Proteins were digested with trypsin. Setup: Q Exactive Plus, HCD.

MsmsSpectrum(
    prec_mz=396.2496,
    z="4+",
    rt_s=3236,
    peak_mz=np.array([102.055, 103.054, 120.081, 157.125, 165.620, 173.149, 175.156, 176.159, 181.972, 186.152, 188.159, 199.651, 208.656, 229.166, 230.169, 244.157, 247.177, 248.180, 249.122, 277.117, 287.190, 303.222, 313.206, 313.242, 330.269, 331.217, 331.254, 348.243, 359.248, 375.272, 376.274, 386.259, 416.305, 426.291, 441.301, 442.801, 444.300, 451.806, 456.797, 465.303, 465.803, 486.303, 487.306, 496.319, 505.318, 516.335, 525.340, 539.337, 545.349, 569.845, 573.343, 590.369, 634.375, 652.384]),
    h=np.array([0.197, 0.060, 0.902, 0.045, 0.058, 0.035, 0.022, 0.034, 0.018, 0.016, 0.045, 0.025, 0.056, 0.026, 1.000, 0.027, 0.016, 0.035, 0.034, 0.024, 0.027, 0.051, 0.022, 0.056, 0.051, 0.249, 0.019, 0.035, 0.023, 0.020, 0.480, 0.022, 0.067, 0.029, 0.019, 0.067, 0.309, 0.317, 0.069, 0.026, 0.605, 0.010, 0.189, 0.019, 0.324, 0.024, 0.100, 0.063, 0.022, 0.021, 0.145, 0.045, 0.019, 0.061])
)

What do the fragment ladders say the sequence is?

Precursor neutral mass is 1580.969 Da (m/z 396.2496, charge state 4+).

y ladder (C-terminus first), start = water + proton (19.018):
y1 376.274: +357.256 = K(+229.16)
y2 505.318: +129.044 = E
y3 652.384: +147.066 = F
From the end of the y ladder to the whole peptide (MH+): 929.59 = a gap of unknown composition

Beginning at a proton (1.007), read the b ions from the N-terminus:
b1 331.217: +330.210 = T with the terminal +229.16
b2 444.300: +113.083 = L/I
b3 573.343: +129.043 = E

The complement of y 652.384 lies 357.26 from b 573.343: K(+229.16)

Calculated mass 1580.975 Da; matched peptide [TMT6plex]-TIEK[TMT6plex]FEK[TMT6plex]. The ladders do not distinguish L from I.

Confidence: 99%
Fragment annotation: {"y1+": 376.274, "y2+": 505.318, "y3+": 652.384, "y5++": 569.845, "b1+": 331.217, "b2+": 444.300, "b3+": 573.343, "b4++": 465.803, "b5++": 539.337, "y1-NH3+": 359.248, "y2-H2O+": 487.306, "y2-H2O++": 244.157, "y3-H2O+": 634.375, "y4-H2O++": 496.319, "b2-H2O+": 426.291, "b4-H2O++": 456.797, "a1+": 303.222, "a2+": 416.305, "a3+": 545.349, "internal FE-CO": 249.122, "internal FE": 277.117, "Imm-E": 102.055, "Imm-F": 120.081, "cleaved tag": 230.169}